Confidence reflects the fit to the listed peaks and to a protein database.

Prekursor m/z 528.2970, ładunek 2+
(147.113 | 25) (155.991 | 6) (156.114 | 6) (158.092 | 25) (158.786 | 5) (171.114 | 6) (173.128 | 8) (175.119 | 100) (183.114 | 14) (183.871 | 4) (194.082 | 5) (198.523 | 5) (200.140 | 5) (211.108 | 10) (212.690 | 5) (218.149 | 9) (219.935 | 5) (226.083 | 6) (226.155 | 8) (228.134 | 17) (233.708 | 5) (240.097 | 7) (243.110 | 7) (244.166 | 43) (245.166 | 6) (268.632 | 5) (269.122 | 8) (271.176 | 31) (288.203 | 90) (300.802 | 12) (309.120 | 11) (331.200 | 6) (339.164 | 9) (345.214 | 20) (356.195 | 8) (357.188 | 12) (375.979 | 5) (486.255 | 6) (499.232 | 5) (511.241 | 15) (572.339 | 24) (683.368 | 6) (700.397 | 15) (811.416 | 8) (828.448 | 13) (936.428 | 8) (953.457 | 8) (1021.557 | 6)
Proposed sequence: LNQQGAVTPK, probability 0.99
Modifications: none
Chemical formula: C45H78N14O15
Calculated mass: 1054.5771 Da
Precursor error: +2.2 ppm
Explained intensity: 30%
Backbone bonds with an ion: 6 of 9
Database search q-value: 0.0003
From protein: SEC14-like protein 2 (Sec14l2, Q99MS0)
Residues: 394-403
Neutral mass: 1054.579 Da
Stretches of unproven order: L1-N2, G5-V7
Identified fragments:
147.113 y1
244.166 y2
345.214 y3
572.339 y6
700.397 y7
828.448 y8
228.134 b2
356.195 b3
226.155 y2-H2O
683.368 y7-NH3
211.108 b2-NH3
339.164 b3-NH3
200.140 a2

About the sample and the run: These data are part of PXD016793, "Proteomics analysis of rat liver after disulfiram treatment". Sample organism: Rattus norvegicus. The sample: strain: Sprague-Dawley; material: liver; treatment: disulfiram; dose: 100 mg/kg body weight; medium: standard diet; time: 12 weeks. Proteins were subjected to digestion with trypsin. The measurements used Q Exactive as the mass spectrometer and HCD for fragmentation.